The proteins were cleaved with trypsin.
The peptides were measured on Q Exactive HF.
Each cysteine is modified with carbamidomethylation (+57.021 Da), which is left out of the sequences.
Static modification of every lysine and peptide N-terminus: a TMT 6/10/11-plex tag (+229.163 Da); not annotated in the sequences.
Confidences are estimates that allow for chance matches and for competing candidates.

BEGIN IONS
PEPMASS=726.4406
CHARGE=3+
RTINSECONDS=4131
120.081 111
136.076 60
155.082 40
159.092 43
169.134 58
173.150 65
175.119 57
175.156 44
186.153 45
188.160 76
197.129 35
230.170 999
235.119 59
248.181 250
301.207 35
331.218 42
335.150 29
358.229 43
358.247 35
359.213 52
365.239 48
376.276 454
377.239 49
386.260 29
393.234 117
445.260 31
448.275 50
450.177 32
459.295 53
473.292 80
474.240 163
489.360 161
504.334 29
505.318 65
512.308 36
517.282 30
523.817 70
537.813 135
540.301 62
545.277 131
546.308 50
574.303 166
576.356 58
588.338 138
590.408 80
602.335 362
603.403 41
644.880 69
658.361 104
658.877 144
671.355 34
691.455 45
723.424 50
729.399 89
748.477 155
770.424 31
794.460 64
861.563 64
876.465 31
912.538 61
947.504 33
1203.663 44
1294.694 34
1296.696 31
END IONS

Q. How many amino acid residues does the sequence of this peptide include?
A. Number of residues: 13.

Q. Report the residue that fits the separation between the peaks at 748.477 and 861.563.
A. Gap: 113.086 | Match: leucine or isoleucine (L/I) | Residue mass: 113.084

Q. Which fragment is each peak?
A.
intact tag	230.170
y1	376.276
b6++	602.335
y2	489.360
y5	748.477
b7++	658.877
b5++	537.813
b4++	473.292
y3	590.408
b10++	794.460
y6	861.563
y4	691.455
b6	1203.663
b1	358.229
b2++	358.247

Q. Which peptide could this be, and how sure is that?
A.
* QKTEEELLGTTLK (prob. 99%)
Further peaks fit a co-eluting peptide: EDAIAFAEK, charge 2, m/z 726.41; its peaks: b2 474.240, y2 505.318, b3 545.277, y3 576.356, b4 658.361, y4 723.424, b5 729.399, b6 876.465, b7 947.504